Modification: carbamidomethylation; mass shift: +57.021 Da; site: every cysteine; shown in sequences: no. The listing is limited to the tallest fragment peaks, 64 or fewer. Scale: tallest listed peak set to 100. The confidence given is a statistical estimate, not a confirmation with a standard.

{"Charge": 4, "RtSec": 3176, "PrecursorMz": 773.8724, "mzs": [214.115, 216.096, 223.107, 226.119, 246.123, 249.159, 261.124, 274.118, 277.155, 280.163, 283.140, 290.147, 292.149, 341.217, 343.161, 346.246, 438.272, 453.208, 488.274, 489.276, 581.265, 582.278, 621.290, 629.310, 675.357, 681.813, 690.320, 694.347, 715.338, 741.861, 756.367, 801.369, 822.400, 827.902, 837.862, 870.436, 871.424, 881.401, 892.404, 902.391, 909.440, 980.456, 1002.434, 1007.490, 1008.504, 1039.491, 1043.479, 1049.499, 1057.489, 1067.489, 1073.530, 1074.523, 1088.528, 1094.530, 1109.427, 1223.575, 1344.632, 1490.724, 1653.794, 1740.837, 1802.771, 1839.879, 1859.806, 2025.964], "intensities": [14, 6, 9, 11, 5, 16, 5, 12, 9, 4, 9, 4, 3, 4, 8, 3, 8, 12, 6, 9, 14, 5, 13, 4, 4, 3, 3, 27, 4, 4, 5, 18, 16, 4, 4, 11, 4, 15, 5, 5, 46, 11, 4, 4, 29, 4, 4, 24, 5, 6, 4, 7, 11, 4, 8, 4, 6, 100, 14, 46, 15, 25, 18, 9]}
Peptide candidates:
1) YLEQSPYVSWVSYPGLESHGSHENAKK (99%)
Calculated mass: 3091.4676 Da | Share of listed intensity explained: 47% | Cleavages seen: 14 of 26 | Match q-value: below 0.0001 | Source protein: O-acetylhomoserine aminocarboxypropyltransferase (SMACR_02379, A0A8S8ZSU4) | Residues: 307-333 | Taxon: Sordaria macrospora | Residues the ladder does not order: Y1-L2, E3-S5, P6-Y7, P14-L16, G20-N24, A25-K27
Assigned peaks:
int QS	216.096
int SW-CO	246.123
a2	249.159
int PY	261.124
int SW	274.118
b2	277.155
y3	346.246
b5	621.290
y8	870.436
b7	881.401
b8	980.456
y9	1007.490
b9-H2O	1049.499
b9	1067.489
y10	1094.530
y11	1223.575
y14	1490.724
y15	1653.794
y16	1740.837
y17	1839.879
y18	2025.964
Apparently also in the isolation window: ASENKVGDPFHDETFQGPQVSQLQYDR (4+, m/z 773.86): y2 290.147, y3 453.208, y4 581.265, y5 694.347, b8 801.369, y7 909.440, y8 1008.504, b17 1859.806

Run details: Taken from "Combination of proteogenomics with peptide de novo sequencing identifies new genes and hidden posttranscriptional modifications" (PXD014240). Taxonomy: Sordaria macrospora. The sample: strain: R19027 (wild type); genotype: wild type; genome: PRJNA391581; material: mycelium; time: 7 days; medium: BMM liquid medium; method: trypsin digestion, pH 8. Digestion protease: trypsin.